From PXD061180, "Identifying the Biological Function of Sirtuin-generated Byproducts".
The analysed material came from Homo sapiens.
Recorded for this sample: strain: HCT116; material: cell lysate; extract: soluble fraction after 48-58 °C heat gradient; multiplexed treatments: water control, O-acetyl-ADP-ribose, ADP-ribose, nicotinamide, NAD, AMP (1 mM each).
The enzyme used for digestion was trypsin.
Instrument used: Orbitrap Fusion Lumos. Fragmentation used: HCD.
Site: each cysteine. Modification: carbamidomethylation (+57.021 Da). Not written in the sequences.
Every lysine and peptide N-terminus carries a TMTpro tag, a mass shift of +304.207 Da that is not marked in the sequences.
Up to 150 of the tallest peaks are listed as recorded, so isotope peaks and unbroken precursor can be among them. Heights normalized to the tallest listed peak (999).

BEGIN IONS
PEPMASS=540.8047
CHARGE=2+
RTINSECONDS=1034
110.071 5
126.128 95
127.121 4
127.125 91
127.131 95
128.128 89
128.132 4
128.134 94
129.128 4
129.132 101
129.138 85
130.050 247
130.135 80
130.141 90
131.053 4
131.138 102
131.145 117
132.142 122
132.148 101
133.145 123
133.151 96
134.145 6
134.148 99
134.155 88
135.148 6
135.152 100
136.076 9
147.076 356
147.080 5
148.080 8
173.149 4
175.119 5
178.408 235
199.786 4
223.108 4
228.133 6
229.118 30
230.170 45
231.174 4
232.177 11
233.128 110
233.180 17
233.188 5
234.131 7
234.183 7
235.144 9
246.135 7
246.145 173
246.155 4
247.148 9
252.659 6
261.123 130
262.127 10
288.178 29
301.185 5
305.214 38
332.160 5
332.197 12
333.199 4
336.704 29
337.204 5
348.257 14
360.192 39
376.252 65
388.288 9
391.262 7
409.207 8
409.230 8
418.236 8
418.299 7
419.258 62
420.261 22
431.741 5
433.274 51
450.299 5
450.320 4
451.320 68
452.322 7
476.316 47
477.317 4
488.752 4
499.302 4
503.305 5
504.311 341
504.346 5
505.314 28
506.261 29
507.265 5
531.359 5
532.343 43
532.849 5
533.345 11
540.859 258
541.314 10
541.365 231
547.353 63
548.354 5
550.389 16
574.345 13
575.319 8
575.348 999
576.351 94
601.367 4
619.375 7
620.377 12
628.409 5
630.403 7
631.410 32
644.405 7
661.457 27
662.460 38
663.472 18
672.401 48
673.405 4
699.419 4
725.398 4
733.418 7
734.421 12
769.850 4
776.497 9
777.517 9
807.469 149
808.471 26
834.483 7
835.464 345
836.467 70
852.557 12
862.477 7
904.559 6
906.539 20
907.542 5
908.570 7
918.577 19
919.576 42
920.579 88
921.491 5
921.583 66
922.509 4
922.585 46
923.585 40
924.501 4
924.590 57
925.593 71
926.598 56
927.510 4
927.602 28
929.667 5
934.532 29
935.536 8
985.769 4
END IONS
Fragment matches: 147.076 y1 | 246.145 y2 | 409.207 y3 | 506.261 y4 | 376.252 b1 | 433.274 b2 | 504.311 b3 | 575.348 b4 | 672.401 b5 | 835.464 b6 | 934.532 b7 | 228.133 y2-H2O | 229.118 y2-NH3 | 348.257 a1 | 476.316 a3 | 547.353 a4 | 644.405 a5 | 807.469 a6 | 906.539 a7 | 233.128 PY-CO internal | 261.123 PY internal | 332.160 APY internal | 360.192 PYV internal | 136.076 Imm-Y | 305.214 whole tag | 126.128 tag reporter | 127.121 tag reporter | 127.125 tag reporter | 127.131 tag reporter | 128.128 tag reporter | 128.132 tag reporter | 128.134 tag reporter | 129.128 tag reporter | 129.132 tag reporter | 129.138 tag reporter | 130.135 tag reporter | 130.141 tag reporter | 131.138 tag reporter | 131.145 tag reporter | 132.142 tag reporter | 132.148 tag reporter | 133.145 tag reporter | 133.151 tag reporter | 134.145 tag reporter | 134.148 tag reporter | 134.155 tag reporter | 135.148 tag reporter | 135.152 tag reporter | 148.080 y1 13C | 234.131 PY-CO internal 13C | 247.148 y2 13C | 262.127 PY internal 13C | 477.317 a3 13C | 505.314 b3 13C | 507.265 y4 13C | 548.354 a4 13C | 576.351 b4 13C | 673.405 b5 13C | 808.471 a6 13C | 836.467 b6 13C | 907.542 a7 13C | 935.536 b7 13C
Call: AGAAPYVQ (0.99)
Mods: only the fixed ones; Theoretical neutral mass: 1079.5936 Da; Precursor mass error: +1.2 ppm; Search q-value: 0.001; Species: Homo sapiens; Observed mass: 1079.595 Da; Order not shown by the fragments: none